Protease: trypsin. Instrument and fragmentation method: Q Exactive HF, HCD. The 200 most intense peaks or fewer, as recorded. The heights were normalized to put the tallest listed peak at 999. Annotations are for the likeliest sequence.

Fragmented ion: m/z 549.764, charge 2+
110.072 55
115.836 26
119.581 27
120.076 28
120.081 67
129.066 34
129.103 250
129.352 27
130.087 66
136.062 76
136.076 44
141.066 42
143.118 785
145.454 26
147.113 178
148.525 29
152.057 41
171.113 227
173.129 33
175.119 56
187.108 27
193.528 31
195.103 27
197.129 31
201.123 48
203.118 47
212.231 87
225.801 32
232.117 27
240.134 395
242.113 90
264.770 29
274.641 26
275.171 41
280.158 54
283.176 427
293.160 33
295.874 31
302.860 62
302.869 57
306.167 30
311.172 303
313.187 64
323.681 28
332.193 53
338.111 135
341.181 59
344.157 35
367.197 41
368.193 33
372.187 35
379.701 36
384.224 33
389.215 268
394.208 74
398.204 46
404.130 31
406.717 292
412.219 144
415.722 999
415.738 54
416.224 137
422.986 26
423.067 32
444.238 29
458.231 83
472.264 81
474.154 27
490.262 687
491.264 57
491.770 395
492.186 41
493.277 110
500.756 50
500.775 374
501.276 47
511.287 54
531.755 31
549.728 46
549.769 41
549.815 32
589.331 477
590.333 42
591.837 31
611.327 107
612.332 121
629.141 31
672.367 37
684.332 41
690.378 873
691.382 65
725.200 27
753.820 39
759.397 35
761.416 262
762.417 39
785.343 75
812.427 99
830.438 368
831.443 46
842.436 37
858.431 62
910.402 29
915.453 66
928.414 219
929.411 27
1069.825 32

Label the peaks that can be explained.
147.113 is y1 +K; 275.171 is y2 +Q; 332.193 is y3 +G; 389.215 is y4 +G; 490.262 is y5 +T; 589.331 is y6 +V; 690.378 is y7 +T; 761.416 is y8 +A; 928.414 is y9 +S(ph); 171.113 is b2 +GL; 338.111 is b3 +S(ph); 129.103 is y1-H2O; 130.087 is y1-NH3; 372.187 is y4-NH3; 672.367 is y7-H2O; 830.438 is y9-H3PO4; 910.402 is y9-H2O; 415.722 is y9-H3PO4++; 472.264 is y10-H3PO4++; 240.134 is b3-H3PO4; 311.172 is b4-H3PO4; 412.219 is b5-H3PO4; 492.186 is b5-H2O; 511.287 is b6-H3PO4; 612.332 is b7-H3PO4; 143.118 is a2; 500.775 is p-H3PO4++; 173.129 is TV-CO internal; 201.123 is TV internal; 344.157 is TGGQ internal; 416.224 is y9-H3PO4++ 13C; 491.264 is y5 13C; 501.276 is p-H3PO4++ 13C; 590.333 is y6 13C; 691.382 is y7 13C; 762.417 is y8 13C; 831.443 is y9-H3PO4 13C; 929.411 is y9 13C

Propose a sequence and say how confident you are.
GLS(ph)ATVTGGQK (prob. 0.99)